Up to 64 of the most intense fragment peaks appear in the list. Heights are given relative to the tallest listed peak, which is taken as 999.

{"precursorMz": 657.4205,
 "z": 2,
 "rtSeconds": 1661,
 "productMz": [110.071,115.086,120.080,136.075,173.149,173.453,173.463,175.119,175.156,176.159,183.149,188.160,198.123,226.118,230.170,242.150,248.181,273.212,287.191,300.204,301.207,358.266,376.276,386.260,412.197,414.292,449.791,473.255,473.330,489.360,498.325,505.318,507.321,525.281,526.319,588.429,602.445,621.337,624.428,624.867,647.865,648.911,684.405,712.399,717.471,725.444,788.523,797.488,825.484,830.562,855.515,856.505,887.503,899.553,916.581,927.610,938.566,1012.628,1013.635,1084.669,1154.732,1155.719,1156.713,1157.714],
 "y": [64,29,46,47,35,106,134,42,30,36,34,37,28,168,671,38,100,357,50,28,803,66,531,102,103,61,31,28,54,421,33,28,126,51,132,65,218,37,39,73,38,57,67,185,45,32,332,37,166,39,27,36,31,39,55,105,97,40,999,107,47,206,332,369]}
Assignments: 376.28 = y1 +K[TMT6plex]; 489.36 = y2 +I; 602.45 = y3 +I; 788.52 = y4 +W; 916.58 = y5 +Q; 1013.64 = y6 +P; 507.32 = y6(2+); 301.21 = b1 +[TMT6plex]-A; 526.32 = b3 +PQ; 712.40 = b4 +W; 825.48 = b5 +I; 938.57 = b6 +I; 358.27 = y1-H2O; 899.55 = y5-NH3; 273.21 = a1; 498.33 = a3; 684.41 = a4; 797.49 = a5; 648.91 = precursor-NH3(2+); 198.12 = int(PQ-CO); 226.12 = int(PQ); 412.20 = int(PQW); 525.28 = int(PQWI); 230.17 = tag ion
What it could be: {"[TMT6plex]-APQWIIK[TMT6plex]": "high"}
Modified residues: a TMT 6/10/11-plex tag on the N-terminus and a TMT 6/10/11-plex tag on K7; Molecular formula: C58[13C]8H106N12[15N]2O13; Precursor error: -0.6 ppm; Bonds covered: 6 of 6; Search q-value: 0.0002; Protein's organism: Homo sapiens; Precursor neutral mass: 1312.826 Da

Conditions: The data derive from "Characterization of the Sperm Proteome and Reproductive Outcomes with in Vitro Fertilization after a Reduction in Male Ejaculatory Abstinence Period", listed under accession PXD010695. Species sampled: Homo sapiens. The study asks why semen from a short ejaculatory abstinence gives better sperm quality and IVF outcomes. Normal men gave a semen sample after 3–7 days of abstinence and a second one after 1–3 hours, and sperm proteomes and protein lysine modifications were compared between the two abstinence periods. Experimental condition: material: sperm from semen; clinical group: normal. The peptides result from digestion with trypsin. Peptides were fragmented with HCD and the spectra were recorded on Orbitrap Fusion.